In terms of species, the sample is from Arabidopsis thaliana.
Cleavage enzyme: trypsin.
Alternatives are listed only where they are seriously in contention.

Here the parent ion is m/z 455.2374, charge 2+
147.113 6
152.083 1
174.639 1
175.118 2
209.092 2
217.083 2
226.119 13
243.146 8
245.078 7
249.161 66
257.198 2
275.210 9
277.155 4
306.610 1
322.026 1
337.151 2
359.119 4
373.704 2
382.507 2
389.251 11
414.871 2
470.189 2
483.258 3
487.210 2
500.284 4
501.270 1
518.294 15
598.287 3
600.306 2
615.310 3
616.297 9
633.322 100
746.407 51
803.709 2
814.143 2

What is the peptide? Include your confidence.
YLDENKK
Confidence in the match: secure, 99%

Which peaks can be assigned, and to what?
147.113 y1; 217.083 internal DE-CO; 243.146 internal NK; 245.078 internal DE; 249.161 a2; 257.198 y2-H2O; 275.210 y2; 277.155 b2; 359.119 internal DEN; 373.704 y6++; 389.251 y3; 500.284 y4-H2O; 501.270 y4-NH3; 518.294 y4; 615.310 y5-H2O; 616.297 y5-NH3; 633.322 y5; 746.407 y6

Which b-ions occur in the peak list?
b2.